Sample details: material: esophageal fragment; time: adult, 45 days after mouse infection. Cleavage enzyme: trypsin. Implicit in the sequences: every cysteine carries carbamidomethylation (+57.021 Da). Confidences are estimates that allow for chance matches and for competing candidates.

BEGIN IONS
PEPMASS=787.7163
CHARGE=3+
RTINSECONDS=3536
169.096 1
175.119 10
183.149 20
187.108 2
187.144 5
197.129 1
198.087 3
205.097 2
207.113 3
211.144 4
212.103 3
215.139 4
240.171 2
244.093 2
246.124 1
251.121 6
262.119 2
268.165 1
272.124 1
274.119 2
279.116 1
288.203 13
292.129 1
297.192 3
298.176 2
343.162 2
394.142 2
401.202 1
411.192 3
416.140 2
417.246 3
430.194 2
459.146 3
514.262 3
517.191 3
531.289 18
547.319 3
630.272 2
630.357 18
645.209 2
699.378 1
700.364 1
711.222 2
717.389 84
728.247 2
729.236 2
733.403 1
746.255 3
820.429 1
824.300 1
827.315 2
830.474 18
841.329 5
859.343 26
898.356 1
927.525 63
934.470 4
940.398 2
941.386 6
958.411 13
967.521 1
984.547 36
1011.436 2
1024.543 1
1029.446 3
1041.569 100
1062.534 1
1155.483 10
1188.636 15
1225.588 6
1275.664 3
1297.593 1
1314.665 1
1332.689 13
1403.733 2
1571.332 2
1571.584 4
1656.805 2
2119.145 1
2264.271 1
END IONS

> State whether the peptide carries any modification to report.
No, there is none to report.

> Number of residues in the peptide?
Its length is 24 residues.

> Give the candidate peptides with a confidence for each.
ITGENDGGDVAGSFGGPISVNELR
Estimated confidence: 99%
Also possible: none found

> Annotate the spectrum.
175.119 → y1
288.203 → y2
417.246 → y3
531.289 → y4
630.357 → y5
717.389 → y6
830.474 → y7
927.525 → y8
984.547 → y9
1041.569 → y10
1188.636 → y11
1275.664 → y12
1332.689 → y13
1403.733 → y14
215.139 → b2
401.202 → b4
630.272 → b6
859.343 → b9
958.411 → b10
1029.446 → b11
514.262 → y4-NH3
699.378 → y6-H2O
700.364 → y6-NH3
967.521 → y9-NH3
1024.543 → y10-NH3
197.129 → b2-H2O
841.329 → b9-H2O
940.398 → b10-H2O
941.386 → b10-NH3
1011.436 → b11-H2O
1155.483 → b13-H2O
187.144 → a2
169.096 → SV-H2O internal
183.149 → PI-CO internal
187.108 → SV internal
205.097 → FG internal
211.144 → PI internal
212.103 → GGP internal
244.093 → EN internal
262.119 → FGG internal
268.165 → GPI internal
272.124 → GDV internal
274.119 → GSF-H2O internal
292.129 → GSF internal
298.176 → PIS internal
343.162 → VNE internal
416.140 → GEND internal
430.194 → SVNE internal